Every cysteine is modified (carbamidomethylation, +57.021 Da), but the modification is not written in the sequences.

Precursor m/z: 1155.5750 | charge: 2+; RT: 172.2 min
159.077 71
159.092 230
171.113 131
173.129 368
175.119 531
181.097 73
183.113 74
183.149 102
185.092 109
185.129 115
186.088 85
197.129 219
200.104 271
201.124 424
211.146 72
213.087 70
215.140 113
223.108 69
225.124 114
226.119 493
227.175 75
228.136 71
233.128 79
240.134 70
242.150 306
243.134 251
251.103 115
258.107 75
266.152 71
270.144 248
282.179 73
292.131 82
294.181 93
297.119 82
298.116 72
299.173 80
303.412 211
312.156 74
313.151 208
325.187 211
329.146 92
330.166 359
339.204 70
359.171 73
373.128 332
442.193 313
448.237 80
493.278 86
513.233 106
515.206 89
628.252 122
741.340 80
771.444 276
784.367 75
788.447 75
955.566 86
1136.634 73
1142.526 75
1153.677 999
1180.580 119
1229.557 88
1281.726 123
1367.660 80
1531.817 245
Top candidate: (ac)-AAQEADLESLVTGLYDVQAFK
Match confidence: 90%
Mods: acetylation on the N-terminus; Precursor error: -3.1 ppm; Cleavages seen: 8 of 20; Source protein: Uridine 5'-monophosphate synthase (UMPS, A0ABI7ZLM1); Position in protein: 2-22; Species: Felis catus; Neutral mass: 2309.135 Da
Annotated peaks:
294.181,y2
493.278,y4
185.092,b2
313.151,b3
442.193,b4
513.233,b5
628.252,b6
741.340,b7
Likely also present: SIELEWDGPMAVTEYVISYQPTALGGLQLQR, charge 3, m/z 1155.60; its peaks: y1 175.119, b2 201.124, b3 330.166, y7 771.444, y9 955.566, b11 1229.557, y12 1281.726, y14 1531.817

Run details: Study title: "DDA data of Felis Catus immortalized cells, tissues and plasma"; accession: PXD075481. Taxonomy: Felis catus. Conditions of this sample: material: brain tissue; health: healthy. Peptides were produced with trypsin as the protease. Instrument = Q Exactive HF; fragmentation = HCD.